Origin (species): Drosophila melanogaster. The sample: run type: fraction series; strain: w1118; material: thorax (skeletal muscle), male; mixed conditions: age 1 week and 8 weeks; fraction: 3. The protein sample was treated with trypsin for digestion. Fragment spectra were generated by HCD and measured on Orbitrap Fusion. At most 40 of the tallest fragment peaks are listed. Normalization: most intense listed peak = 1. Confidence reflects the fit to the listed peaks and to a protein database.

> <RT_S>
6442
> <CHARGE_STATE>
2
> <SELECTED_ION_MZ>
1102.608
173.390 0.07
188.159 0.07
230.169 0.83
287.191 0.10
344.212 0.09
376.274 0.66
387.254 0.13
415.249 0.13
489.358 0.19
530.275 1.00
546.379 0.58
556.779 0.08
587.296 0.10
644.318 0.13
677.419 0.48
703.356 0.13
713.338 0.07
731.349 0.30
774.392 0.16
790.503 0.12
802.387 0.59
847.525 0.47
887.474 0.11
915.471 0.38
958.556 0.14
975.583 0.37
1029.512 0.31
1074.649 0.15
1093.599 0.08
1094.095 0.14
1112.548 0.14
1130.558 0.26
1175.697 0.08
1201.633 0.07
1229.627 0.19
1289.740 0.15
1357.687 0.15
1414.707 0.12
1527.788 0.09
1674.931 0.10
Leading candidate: [+229.1629]-GGADGGSAINTVQGLMGLK[+229.1629]
Match probability: 0.99
Modifications: a TMT 6/10/11-plex tag on the N-terminus and a TMT 6/10/11-plex tag on K19
Formula: C88[13C]8H164N24[15N]2O30S
Theoretical neutral mass: 2203.2036 Da
Bond coverage: 18 of 18
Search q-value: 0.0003
From protein: Dihydropyrimidine dehydrogenase [NADP(+)] (su(r), Q4TWT4)
Position in protein: 722-740
Protein's organism: Drosophila melanogaster
Measured neutral mass: 2203.201 Da
Residues the ladder does not order: none
Peak labels:
  530.275 b4
  230.169 tag ion
  376.274 y1
  802.387 b8
  546.379 y3
  677.419 y4
  847.525 y6
  915.471 b9
  975.583 y7
  1029.512 b10
  731.349 b7
  1130.558 b11
  1229.627 b12
  489.358 y2
  774.392 a8
  1074.649 y8
  1357.687 b13
  1289.740 y10
  1094.095 precursor-17(2+)
  1112.548 b11-18
  958.556 y7-17
  387.254 a3
  415.249 b3
  644.318 b6
  703.356 a7
  790.503 y5
  1414.707 b14
  887.474 a9
  1674.931 y15
  587.296 b5
  287.191 b1
  344.212 b2
  1527.788 b15
  1175.697 y9
  1093.599 precursor-18(2+)
  1201.633 a12
  713.338 b7-18